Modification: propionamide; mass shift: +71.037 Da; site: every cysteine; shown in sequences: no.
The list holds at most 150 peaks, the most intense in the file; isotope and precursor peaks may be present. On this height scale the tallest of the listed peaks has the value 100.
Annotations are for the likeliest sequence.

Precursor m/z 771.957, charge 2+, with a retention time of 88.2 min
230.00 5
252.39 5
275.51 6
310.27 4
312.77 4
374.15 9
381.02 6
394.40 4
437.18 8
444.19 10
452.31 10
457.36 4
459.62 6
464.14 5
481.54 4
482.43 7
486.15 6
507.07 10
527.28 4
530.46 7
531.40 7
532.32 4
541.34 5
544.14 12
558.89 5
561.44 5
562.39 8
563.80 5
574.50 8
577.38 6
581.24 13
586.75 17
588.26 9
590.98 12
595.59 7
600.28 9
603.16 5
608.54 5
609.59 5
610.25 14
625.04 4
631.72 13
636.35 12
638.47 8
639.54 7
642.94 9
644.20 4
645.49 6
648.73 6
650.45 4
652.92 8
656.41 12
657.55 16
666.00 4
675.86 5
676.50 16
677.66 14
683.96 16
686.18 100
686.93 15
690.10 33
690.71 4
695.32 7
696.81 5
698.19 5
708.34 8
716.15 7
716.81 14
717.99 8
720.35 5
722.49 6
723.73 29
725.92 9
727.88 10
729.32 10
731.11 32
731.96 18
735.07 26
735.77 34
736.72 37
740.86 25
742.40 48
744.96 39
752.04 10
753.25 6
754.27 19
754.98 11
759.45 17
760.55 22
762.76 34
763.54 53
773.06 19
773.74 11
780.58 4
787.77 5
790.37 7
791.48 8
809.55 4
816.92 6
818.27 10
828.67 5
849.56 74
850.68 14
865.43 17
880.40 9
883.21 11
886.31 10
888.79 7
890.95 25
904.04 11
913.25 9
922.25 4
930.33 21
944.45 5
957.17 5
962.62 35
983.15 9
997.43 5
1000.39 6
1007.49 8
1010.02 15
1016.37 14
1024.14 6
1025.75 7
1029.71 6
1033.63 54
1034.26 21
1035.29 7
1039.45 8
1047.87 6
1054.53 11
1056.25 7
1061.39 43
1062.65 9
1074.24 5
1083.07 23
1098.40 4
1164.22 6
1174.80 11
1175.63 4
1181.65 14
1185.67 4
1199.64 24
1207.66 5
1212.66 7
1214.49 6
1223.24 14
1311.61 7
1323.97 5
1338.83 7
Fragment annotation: 444.19 -> y4, 638.47 -> y6, 735.77 -> y7, 849.56 -> y8, 962.62 -> y9, 1061.39 -> y10, 1174.80 -> y11, 686.18 -> y13++, 736.72 -> y14++, 482.43 -> b5, 1212.66 -> b12, 676.50 -> b7-H2O, 791.48 -> b8-NH3, 581.24 -> y5 or b6, 762.76 -> precursor-H2O++, 850.68 -> y8 iso1, 1175.63 -> y11 iso1
Best hit: ATPVIVINPGHLVGR
Confidence: near certain
Mods: none | Formula: C70H119N21O18 | Monoisotopic mass: 1541.9042 Da | Explained intensity: 24% | Backbone bonds with an ion: 10 of 14 | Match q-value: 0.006 | Taxon: Eubacterium maltosivorans | Order not shown by the fragments: P3-V4, G10-H11, V13-R15

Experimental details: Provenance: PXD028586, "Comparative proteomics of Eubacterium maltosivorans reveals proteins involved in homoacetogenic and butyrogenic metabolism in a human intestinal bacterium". Sample species: Eubacterium maltosivorans. Conditions of this sample: material: cells; time: late exponential phase. Digestion enzyme: trypsin. Setup: LTQ Orbitrap, CID. Low-resolution MS/MS; allow 0.5 m/z on fragment masses.